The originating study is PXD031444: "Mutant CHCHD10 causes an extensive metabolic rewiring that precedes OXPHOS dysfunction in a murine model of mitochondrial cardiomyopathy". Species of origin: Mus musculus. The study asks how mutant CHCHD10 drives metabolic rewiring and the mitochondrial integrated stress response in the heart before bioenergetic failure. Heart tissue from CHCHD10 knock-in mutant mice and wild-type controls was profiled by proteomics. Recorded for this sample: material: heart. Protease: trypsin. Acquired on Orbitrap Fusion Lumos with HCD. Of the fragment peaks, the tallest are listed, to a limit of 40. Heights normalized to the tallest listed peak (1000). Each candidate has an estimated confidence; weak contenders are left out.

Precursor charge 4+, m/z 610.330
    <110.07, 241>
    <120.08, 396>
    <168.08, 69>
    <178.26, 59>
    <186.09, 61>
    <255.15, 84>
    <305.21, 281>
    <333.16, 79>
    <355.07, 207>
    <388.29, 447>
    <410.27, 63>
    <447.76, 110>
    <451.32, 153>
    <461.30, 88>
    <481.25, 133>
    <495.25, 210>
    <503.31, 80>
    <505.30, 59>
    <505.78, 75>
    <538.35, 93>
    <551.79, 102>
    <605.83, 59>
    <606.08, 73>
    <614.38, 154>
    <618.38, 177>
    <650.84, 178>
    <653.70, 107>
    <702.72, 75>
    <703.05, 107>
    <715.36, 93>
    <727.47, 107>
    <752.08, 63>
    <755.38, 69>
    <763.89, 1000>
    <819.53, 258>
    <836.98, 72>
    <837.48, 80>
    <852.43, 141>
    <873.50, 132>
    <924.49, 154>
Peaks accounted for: 120.08 (imm. F) | 168.08 (b2-H2O) | 186.09 (b2) | 255.15 (y2-NH3) | 305.21 (intact tag) | 333.16 (b3) | 447.76 (b5-H2O++) | 505.30 (b6++) | 605.83 (parent-H2O++++) | 606.08 (parent-NH3++++) | 650.84 (y12++) | 653.70 (y15+++) | 702.72 (y16+++) | 703.05 (y16+++ 13C) | 715.36 (y13++) | 763.89 (y14++) | 924.49 (y9)
Peptide: QGFFK[+304.2071]PEYGRPSVSAPNPR (probable, 90%)
Formula: C105[13C]7H169N29[15N]2O30
Monoisotopic mass: 2437.2827 Da
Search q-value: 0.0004
Taxon: Mus musculus